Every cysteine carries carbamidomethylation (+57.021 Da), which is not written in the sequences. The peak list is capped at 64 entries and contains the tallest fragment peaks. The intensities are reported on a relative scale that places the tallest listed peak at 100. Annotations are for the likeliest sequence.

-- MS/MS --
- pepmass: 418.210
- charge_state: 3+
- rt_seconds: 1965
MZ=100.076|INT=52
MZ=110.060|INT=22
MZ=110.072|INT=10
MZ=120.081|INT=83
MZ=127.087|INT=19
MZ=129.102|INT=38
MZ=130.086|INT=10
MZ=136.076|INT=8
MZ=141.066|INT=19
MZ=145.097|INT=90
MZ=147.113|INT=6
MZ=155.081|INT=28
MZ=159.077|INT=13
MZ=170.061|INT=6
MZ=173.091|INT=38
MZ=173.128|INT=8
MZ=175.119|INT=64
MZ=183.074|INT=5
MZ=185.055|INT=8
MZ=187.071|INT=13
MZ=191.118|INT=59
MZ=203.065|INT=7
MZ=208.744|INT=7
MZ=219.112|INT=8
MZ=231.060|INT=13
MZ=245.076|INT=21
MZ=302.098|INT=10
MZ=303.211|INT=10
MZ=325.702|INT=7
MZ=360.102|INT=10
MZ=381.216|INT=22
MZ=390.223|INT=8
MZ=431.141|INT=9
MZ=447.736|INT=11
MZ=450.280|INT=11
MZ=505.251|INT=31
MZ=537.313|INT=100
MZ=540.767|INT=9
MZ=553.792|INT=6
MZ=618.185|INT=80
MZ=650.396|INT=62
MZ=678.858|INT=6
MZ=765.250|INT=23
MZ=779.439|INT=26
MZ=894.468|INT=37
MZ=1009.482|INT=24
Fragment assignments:
imm F: 120.081
a2: 145.097
b2-H2O: 155.081
AD-CO internal: 159.077
b2: 173.091
y1: 175.119
AD internal: 187.071
DD-CO internal: 203.065
DD internal: 231.060
DE internal: 245.076
ADD internal: 302.098
y2: 303.211
y5++: 325.702
DDE internal: 360.102
y6-H2O++: 381.216
y6++: 390.223
ADDE internal: 431.141
y7++: 447.736
y3: 450.280
y8++: 505.251
y4: 537.313
y9++: 540.767
y5: 650.396
y6: 779.439
y7: 894.468
y8: 1009.482
Best hit: ATADDELSFKR
ID confidence: almost certain, 99%
Elemental formula: C53H85N15O20
Explained intensity: 66%
Backbone bonds with an ion: 9 of 10
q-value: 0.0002
Protein match: Growth factor receptor-bound protein 2 (GRB2, P62993)
Organism: Homo sapiens
Observed mass: 1251.608 Da

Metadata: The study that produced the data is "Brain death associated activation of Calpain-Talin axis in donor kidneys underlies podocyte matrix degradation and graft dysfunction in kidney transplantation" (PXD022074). Sample source (organism): Homo sapiens. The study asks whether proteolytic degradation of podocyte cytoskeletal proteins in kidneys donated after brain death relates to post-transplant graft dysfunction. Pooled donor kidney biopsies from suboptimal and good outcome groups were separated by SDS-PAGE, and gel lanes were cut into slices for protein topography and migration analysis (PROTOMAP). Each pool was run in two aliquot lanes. Protein digestion was performed with trypsin. Data were collected on Q Exactive HF.